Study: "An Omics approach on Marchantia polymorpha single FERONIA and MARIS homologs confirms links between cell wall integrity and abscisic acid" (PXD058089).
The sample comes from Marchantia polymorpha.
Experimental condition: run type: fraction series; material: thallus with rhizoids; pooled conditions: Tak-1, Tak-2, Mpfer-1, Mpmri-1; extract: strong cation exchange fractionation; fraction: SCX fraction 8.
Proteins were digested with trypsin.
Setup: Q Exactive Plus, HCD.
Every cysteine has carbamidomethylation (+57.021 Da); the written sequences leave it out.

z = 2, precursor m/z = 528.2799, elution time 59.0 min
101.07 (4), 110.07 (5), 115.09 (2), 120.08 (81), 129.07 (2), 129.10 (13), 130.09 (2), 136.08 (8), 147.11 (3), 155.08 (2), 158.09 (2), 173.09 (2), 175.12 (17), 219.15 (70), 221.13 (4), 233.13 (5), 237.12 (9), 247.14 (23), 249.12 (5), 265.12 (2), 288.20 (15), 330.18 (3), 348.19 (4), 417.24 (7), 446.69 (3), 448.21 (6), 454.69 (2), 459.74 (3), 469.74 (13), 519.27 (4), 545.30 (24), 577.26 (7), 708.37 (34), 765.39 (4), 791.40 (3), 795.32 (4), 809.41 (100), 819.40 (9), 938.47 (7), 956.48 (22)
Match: VFTYQELR
Confidence: 99%
Other candidates: nothing close
PTMs: none
Chemical formula: C49H74N12O14
Calculated mass: 1054.5447 Da
Explained intensity: 86%
Cleavages seen: 7 of 7
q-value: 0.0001
Measured neutral mass: 1054.545 Da
Residues the ladder does not order: none
Labelled peaks: 101.07: Imm-Q, 120.08: Imm-F, 136.08: Imm-Y, 158.09: y1-17, 175.12: y1, 219.15: a2, 221.13: int(FT-28), 237.12: int(TY-28), 247.14: b2, 249.12: int(FT), 265.12: int(TY), 288.20: y2, 330.18: b3-18, 348.19: b3, 417.24: y3, 469.74: y7-18^2, 519.27: p-18^2, 545.30: y4, 708.37: y5, 791.40: y6-18, 809.41: y6, 938.47: y7-18, 956.48: y7